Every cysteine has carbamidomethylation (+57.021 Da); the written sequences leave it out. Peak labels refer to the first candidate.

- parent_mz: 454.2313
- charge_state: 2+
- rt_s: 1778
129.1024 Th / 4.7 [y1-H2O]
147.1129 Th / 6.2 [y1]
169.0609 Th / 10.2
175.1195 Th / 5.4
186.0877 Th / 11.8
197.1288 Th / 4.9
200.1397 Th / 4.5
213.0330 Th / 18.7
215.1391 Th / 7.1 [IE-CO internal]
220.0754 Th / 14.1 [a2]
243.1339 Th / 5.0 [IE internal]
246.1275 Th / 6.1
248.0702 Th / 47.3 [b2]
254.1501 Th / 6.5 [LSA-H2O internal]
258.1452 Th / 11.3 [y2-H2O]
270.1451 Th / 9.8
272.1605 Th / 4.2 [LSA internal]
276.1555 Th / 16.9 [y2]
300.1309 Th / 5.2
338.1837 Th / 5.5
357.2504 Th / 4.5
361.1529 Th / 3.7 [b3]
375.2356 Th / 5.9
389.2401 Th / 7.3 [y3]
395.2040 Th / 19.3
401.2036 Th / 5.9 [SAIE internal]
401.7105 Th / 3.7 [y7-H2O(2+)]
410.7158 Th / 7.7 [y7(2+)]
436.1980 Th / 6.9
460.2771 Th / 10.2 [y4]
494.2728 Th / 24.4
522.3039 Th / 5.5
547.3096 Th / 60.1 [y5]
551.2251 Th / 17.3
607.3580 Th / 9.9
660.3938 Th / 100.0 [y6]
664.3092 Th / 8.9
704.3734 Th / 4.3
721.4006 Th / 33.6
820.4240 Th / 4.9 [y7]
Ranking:
#1 SCLSAIEK (0.99)
Modified residues: only the fixed ones | Formula: C37H66N10O14S | Calculated mass: 906.4481 Da | Backbone bonds with an ion: 7 of 7 | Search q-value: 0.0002 | From protein: Ribosome-recycling factor (frr, Q3ZZC4) | Neutral mass: 906.448 Da | Residues whose order the peaks leave open: none

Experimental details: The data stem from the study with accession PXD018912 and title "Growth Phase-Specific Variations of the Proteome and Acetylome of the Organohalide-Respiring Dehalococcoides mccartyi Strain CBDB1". Derived from Dehalococcoides mccartyi CBDB1. Protease: trypsin.